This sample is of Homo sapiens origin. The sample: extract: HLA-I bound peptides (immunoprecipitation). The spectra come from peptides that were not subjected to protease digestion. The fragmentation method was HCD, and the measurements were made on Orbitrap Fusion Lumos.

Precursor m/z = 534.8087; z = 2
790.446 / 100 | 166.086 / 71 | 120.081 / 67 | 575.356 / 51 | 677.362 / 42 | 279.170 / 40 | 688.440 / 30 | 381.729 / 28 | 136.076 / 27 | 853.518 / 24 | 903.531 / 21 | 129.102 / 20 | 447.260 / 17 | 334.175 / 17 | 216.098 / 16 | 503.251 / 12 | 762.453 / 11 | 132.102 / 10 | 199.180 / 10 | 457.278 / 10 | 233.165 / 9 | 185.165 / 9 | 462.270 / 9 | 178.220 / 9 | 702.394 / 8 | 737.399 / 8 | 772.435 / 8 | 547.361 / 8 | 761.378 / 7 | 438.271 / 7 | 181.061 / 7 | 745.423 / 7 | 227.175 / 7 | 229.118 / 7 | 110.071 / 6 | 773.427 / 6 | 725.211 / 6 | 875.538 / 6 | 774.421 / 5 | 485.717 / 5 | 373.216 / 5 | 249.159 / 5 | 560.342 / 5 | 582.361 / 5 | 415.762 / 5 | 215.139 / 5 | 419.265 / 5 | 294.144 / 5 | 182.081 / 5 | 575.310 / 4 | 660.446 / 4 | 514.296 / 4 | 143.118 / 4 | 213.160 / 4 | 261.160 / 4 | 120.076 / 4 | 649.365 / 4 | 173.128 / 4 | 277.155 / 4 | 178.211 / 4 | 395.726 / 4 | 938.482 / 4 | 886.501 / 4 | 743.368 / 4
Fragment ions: 120.08 (immonium F) | 136.08 (immonium Y) | 166.09 (y1) | 199.18 (int. LL-CO) | 216.10 (b2) | 227.18 (int. LL) | 249.16 (int. YL-CO) | 261.16 (y2-H2O) | 277.16 (int. YL) | 279.17 (y2) | 334.18 (int. LGY) | 395.73 (b7++) | 447.26 (int. LGYL) | 457.28 (b4) | 462.27 (int. KLGY) | 514.30 (b5) | 649.37 (a6) | 677.36 (b6) | 762.45 (a7) | 772.44 (b7-H2O) | 773.43 (b7-NH3) | 790.45 (b7) | 853.52 (y7) | 875.54 (a8) | 886.50 (b8-NH3) | 903.53 (b8)
Match: SQKLGYLLF - 99%
Elemental formula: C52H81N11O13
Precursor error: +1.2 ppm
Share of listed intensity explained: 62%
Taxon: Homo sapiens
Neutral mass: 1067.603 Da
Residues whose order the peaks leave open: S1-Q2, K3-L4